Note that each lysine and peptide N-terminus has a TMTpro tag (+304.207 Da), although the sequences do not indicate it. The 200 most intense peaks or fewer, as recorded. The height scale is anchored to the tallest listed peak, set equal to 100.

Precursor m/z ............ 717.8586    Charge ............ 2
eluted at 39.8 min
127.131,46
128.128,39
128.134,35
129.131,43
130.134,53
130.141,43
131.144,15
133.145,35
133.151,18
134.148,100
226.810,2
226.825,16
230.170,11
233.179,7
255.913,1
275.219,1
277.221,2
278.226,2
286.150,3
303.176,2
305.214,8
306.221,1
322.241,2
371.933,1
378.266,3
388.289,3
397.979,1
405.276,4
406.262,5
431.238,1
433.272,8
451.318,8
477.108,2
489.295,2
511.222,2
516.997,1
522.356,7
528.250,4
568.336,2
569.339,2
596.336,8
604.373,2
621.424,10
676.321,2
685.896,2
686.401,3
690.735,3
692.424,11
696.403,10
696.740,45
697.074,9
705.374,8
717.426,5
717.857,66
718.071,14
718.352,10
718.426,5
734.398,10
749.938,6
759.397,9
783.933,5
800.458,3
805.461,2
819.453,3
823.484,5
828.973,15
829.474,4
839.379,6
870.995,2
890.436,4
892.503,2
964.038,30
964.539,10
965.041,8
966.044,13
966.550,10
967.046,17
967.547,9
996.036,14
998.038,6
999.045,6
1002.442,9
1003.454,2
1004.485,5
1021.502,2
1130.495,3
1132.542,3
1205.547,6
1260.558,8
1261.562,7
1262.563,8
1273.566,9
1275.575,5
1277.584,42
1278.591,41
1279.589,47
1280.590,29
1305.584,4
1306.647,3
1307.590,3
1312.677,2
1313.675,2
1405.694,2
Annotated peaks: tag reporter = 134.148 | precursor^2 = 717.857 | tag reporter = 130.134 | tag reporter = 127.131 | tag reporter = 130.141 | tag reporter = 129.131 | tag reporter = 128.128 | tag reporter = 128.134 | tag reporter = 133.145 | tag reporter = 133.151 | tag reporter = 131.144 | precursor^2 iso1 = 718.352 | y7 = 1002.442 | b3 = 759.397 | intact tag = 305.214 | b1 = 433.272 | b2 = 596.336 | y6 = 839.379 | b5 = 1004.485 | b4 = 890.436 | y4-NH3 = 528.250 | a1 = 405.276 | y2-NH3 = 286.150 | b6 = 1132.542 | y5 = 676.321 | y2 = 303.176 | a2 = 568.336 | y7 iso1 = 1003.454 | y3 = 431.238
Peptide: QYYMNQQR
Estimated confidence: 90%
Cleavages seen: 6 of 7 | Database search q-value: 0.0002 | Neutral mass: 1433.703 Da

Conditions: Digest: trypsin. Instrument of acquisition: Orbitrap Fusion Lumos.